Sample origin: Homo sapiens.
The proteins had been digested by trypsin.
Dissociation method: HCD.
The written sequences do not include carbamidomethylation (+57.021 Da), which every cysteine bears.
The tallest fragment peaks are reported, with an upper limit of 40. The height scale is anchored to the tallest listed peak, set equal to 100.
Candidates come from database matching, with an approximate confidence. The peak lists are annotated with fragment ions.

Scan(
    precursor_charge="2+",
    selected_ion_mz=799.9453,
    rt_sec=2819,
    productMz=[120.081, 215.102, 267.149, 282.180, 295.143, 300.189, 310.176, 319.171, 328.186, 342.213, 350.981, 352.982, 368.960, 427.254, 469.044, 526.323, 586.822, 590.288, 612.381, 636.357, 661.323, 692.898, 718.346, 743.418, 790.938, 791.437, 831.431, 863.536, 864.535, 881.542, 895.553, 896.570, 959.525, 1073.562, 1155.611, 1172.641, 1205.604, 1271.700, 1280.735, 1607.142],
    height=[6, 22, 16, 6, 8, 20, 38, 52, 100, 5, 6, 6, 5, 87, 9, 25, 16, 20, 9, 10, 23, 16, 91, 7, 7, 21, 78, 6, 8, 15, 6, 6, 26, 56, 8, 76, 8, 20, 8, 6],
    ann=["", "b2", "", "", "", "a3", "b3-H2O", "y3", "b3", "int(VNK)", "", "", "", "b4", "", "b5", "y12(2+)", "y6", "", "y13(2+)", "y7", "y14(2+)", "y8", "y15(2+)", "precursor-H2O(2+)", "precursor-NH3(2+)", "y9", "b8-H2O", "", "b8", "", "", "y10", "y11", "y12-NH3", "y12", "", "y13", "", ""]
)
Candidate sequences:
1) [+42.0106]-ATLVVNKLGAGVDSGR [0.99]
Theoretical neutral mass: 1597.8788 Da
Mass error: -1.7 ppm
Intensity explained: 88%
Bond coverage: 11 of 15
Neutral mass: 1597.876 Da
Residues whose order the peaks leave open: G11-D13, S14-R16